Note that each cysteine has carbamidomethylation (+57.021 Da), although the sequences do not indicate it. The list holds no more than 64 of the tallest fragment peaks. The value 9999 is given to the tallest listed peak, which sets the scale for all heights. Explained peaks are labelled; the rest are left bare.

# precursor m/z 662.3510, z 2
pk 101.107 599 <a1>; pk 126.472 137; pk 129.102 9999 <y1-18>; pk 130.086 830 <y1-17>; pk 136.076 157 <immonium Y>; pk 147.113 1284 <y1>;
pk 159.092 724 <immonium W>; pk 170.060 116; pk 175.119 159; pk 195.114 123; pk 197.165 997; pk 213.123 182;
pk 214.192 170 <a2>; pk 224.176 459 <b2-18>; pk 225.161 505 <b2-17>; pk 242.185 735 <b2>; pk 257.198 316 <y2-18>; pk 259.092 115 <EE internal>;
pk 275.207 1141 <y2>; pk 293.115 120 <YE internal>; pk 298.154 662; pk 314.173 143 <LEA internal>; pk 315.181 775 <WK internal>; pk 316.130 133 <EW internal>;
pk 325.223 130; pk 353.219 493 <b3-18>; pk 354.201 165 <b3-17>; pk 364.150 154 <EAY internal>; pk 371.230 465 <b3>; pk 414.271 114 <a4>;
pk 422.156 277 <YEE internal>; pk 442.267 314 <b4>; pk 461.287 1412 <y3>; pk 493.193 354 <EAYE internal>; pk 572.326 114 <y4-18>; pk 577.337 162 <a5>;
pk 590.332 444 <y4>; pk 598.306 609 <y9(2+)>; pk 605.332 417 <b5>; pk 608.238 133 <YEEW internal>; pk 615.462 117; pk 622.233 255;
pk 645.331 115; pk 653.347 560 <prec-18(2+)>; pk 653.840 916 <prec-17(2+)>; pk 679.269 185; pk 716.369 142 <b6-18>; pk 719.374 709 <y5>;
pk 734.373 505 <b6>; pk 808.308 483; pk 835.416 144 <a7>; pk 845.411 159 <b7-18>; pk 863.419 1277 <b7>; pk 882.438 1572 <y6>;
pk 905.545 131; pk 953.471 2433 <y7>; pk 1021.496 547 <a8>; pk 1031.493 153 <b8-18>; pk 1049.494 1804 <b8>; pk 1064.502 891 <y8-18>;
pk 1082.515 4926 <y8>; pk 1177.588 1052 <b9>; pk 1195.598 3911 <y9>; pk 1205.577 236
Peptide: KLEAYEEWKK (confidence 0.99)
PTMs: none | Matched intensity: 92% | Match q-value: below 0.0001 | Protein match: DEAD/DEAH box helicase (SMACR_01134, A0A8S8ZM46) | Position in protein: 1146-1155 | Species: Sordaria macrospora

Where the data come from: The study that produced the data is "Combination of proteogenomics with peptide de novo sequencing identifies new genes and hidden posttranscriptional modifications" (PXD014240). Source organism: Sordaria macrospora. Experimental condition: strain: R19027 (wild type); genotype: wild type; genome: PRJNA391581; material: mycelium; time: 7 days; medium: BMM liquid medium; method: trypsin digestion, pH 8. For digestion, trypsin was used.